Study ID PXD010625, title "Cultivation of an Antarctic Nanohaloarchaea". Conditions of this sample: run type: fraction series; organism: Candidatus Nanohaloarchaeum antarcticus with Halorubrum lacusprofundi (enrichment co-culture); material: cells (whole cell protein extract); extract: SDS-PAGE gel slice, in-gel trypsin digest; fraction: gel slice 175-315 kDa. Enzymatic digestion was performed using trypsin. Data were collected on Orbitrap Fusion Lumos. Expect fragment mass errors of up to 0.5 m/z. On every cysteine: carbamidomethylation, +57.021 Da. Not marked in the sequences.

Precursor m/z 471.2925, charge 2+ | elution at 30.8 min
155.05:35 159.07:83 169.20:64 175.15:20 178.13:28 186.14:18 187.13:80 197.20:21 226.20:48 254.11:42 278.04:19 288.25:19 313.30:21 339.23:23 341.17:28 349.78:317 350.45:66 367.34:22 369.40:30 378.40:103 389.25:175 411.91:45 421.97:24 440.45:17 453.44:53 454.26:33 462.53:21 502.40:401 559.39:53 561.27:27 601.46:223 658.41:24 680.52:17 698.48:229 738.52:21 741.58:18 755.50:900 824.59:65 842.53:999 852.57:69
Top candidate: VSGPVLTLR
Match probability: 99%
Modifications: none
Calculated mass: 940.5706 Da
Explained intensity: 85%
Cleavages seen: 8 of 8
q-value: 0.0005
Measured neutral mass: 940.570 Da
Interpreted peaks:
mz,ion
175.15,y1
288.25,y2
389.25,y3
502.40,y4
601.46,y5
698.48,y6
349.78,y6^2
755.50,y7
378.40,y7^2
842.53,y8
421.97,y8^2
187.13,b2
341.17,b4
680.52,y6-18
738.52,y7-17
824.59,y8-18
169.20,b2-18
226.20,b3-18
159.07,a2
313.30,a4